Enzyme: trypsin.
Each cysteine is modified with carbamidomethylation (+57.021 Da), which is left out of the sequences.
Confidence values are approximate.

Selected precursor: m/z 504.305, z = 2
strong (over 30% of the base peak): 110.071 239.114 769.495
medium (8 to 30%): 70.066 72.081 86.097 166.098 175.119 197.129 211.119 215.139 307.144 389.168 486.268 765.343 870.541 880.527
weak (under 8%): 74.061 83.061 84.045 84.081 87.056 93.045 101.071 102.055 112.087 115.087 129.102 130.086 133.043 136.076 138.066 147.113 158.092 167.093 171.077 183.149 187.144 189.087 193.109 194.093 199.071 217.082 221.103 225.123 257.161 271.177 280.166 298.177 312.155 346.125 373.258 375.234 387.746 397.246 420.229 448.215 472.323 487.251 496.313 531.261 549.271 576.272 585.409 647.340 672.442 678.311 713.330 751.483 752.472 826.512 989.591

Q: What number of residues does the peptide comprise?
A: 9 amino acid residues.

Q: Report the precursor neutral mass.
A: (m/z − 1.00728) × 2 = 1006.595 Da.

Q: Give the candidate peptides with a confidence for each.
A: HTPSIVVVR (0.99)

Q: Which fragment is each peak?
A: 70.07 imm. P; 72.08 imm. V; 74.06 imm. T; 86.10 imm. L/I; 110.07 imm. H; 112.09 imm. R-17; 158.09 y1-17; 175.12 y1; 211.12 a2; 221.10 b2-18; 239.11 b2; 257.16 y2-17; 280.17 PSI-18 internal; 298.18 PSI internal; 373.26 y3; 397.25 PSIV internal; 472.32 y4; 496.31 PSIVV internal; 585.41 y5; 672.44 y6; 751.48 y7-18; 752.47 y7-17; 769.50 y7; 870.54 y8
Likely co-fragmented peptide: ELSEELCK (2+), giving 147.11 y1; 307.14 y2; 420.23 y3; 549.27 y4; 678.31 y5; 765.34 y6